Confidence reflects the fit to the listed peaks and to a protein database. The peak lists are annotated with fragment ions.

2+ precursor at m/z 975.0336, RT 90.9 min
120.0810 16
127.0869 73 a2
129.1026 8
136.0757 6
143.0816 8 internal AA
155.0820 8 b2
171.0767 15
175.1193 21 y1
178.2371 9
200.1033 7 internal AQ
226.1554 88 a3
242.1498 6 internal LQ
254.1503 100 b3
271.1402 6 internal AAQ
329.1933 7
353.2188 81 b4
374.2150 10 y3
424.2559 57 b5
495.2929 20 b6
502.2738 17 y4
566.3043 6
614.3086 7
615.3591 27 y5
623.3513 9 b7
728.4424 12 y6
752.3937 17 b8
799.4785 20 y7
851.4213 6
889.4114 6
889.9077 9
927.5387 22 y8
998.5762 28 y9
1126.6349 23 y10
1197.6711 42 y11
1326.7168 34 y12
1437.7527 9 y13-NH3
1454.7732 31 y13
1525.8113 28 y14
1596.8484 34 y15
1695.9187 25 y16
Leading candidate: GPVVAAQEAQAQAILQQAR, probability 99%
Precursor error: +1.9 ppm
Intensity explained: 90%
Bond coverage: 16 of 18
Source protein: Collagen alpha-2(XI) chain (COL11A2, P13942)
Organism: Homo sapiens
Order taken from the database: G1-P2, Q17-A18

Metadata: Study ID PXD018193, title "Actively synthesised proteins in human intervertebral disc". The sample comes from Homo sapiens. Sample conditions: material: nucleus pulposus; clinical group: adolescent idiopathic scoliosis (young, non-degenerated); treatment: ex vivo explant culture with heavy arginine and lysine in hypoxia (1% oxygen); time: 7 days; medium: arginine- and lysine-free alpha-MEM with 10% dialysed FBS, Arg6 and Lys4. Digestion protease: trypsin. Precursors were fragmented using HCD; instrument: Orbitrap Fusion Lumos.